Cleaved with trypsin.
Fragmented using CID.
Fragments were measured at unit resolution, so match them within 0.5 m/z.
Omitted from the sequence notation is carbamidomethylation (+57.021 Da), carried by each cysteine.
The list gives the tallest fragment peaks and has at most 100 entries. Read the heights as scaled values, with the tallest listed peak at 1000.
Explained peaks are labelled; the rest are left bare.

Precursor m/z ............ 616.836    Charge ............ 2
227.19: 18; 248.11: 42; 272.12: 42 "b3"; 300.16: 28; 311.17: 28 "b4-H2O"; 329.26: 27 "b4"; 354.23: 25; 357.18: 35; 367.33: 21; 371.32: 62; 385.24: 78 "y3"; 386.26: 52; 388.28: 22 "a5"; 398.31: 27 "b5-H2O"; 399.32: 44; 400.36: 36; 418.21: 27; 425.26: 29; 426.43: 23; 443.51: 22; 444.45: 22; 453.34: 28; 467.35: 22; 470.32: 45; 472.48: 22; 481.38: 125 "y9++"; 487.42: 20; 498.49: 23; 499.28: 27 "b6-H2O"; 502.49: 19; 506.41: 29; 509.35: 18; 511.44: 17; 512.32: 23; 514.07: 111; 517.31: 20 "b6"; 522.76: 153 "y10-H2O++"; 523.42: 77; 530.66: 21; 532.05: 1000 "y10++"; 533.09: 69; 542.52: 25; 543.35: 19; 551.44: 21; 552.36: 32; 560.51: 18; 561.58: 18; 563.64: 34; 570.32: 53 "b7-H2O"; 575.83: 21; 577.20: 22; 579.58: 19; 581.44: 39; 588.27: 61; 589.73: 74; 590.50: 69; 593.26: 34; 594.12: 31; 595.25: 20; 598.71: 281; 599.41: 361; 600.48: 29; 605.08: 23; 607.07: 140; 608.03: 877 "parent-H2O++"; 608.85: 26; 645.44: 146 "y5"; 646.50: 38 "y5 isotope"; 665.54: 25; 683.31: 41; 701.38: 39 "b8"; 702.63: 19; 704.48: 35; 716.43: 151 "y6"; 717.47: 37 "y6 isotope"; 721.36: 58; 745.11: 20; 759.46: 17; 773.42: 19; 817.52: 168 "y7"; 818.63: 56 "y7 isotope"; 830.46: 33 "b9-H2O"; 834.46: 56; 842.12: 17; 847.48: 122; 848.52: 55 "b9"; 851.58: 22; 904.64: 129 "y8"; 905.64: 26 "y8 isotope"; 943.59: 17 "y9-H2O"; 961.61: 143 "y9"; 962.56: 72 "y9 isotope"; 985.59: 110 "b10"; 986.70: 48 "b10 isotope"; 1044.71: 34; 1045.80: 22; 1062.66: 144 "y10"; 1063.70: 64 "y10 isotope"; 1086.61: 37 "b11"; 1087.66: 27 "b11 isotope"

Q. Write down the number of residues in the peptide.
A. Its length is 12 residues.

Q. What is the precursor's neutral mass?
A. Take the m/z, subtract 1.00728, multiply what remains by 2, and you get 1231.657 Da.

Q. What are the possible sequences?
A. GITGSTALFHTK
Match probability: 0.99

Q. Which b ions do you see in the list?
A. b3, b4, b6, b8, b9, b10 and b11.

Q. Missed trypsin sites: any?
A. None present.

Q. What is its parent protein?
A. Succinate--CoA ligase [ADP-forming] subunit alpha (sucD, P80865), residues 15 to 26.

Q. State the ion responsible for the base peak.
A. The peak at m/z 532.05 belongs to y10++, i.e. the last 10 residues (TGSTALFHTK), charge 2+.